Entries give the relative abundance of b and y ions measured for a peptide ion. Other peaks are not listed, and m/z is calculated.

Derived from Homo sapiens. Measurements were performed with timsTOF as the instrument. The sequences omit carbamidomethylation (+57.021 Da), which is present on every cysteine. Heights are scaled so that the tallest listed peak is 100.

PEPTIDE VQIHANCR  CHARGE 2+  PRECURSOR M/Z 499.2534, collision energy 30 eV
228.134 71 b2
341.218 64 b3
449.193 29 y3
478.277 91 b4
520.230 25 y4
657.289 100 y5
770.373 94 y6
823.388 46 b7
898.431 66 y7

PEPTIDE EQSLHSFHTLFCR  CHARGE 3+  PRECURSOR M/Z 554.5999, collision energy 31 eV
335.150 16 y2
345.140 21 b3
417.208 46 y6 2+
482.218 52 y3
483.725 20 b8 2+
490.742 21 y7 2+
534.249 36 b9 2+
534.258 22 y8 2+
595.283 56 b5
595.302 62 y4
602.788 24 y9 2+
659.330 28 y10 2+
682.315 31 b6
696.350 100 y5
702.846 22 y11 2+
766.875 37 y12 2+
829.384 3 b7
833.409 48 y6
980.477 16 y7
1067.490 17 b9
1067.509 14 y8
1204.568 8 y9

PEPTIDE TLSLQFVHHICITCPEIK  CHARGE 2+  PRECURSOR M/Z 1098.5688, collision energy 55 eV
260.197 84 y2
302.171 71 b3
486.292 11 y4
543.314 29 b5
646.323 67 y5
747.371 37 y6
789.451 48 b7
926.509 81 b8
1020.485 66 y8
1133.569 100 y9

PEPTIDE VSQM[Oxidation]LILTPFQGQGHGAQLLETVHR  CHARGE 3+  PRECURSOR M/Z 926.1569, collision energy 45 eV
315.166 88 b3
462.202 40 b4
512.294 46 y4
575.286 36 b5
688.370 42 b6
754.421 44 y6
815.924 42 y15 2+
867.505 44 y7
889.458 46 y16 2+
937.985 61 y17 2+
955.483 42 b18 2+
988.508 52 y18 2+
999.554 18 b9
1045.051 100 y19 2+
1066.600 44 y9
1101.593 26 y20 2+
1123.622 42 y10
1158.135 45 y21 2+
1231.652 44 y22 2+
1233.146 42 b23 2+
1260.681 13 y11
1301.676 32 b24 2+

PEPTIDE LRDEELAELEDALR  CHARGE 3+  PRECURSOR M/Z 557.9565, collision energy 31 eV
288.203 45 y2
322.156 68 b5 2+
359.240 30 y3
385.219 53 b3
474.267 41 y4
514.262 39 b4
515.282 29 y9 2+
603.310 100 y5
643.305 67 b5
644.325 6 y11 2+
716.394 64 y6
756.389 63 b6
827.426 32 b7
845.436 27 y7
916.473 40 y8
956.468 48 b8

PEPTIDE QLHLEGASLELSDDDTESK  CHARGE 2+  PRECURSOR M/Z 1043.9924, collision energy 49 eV
379.209 68 b3
464.235 99 y4
579.262 100 y5
694.289 78 y6
809.316 87 y7
896.348 34 y8
1009.432 87 y9
1138.475 9 y10
1191.637 37 b11
1338.591 11 y12

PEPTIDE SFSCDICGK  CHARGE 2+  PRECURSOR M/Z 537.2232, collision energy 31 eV
235.108 81 b2
322.140 37 b3
364.165 71 y3
477.249 36 y4
592.276 69 y5
752.307 60 y6
839.339 100 y7
986.407 13 y8

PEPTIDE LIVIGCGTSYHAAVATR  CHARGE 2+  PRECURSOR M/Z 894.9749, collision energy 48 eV
227.175 73 b2
326.244 100 b3
347.204 44 y3
517.309 39 y5
725.405 65 y7
1133.570 17 y11
1350.622 32 y13

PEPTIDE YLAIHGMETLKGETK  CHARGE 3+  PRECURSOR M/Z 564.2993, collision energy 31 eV
248.160 31 y2
348.192 49 b3
434.225 27 y4
458.223 45 b8 2+
508.747 41 b9 2+
547.282 57 y10 2+
562.320 38 y5
565.289 22 b10 2+
598.335 46 b5
615.811 69 y11 2+
672.353 6 y12 2+
675.404 7 y6
707.872 100 y13 2+
764.414 18 y14 2+
776.451 16 y7
905.494 21 y8

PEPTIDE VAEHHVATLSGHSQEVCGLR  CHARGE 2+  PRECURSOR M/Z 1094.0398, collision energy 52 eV
505.255 44 y4
574.273 94 b5
604.324 68 y5
673.342 57 b6
744.379 49 b7
845.426 52 b8
948.457 71 y8
1085.516 100 y9
1229.569 68 y11
1239.623 99 b12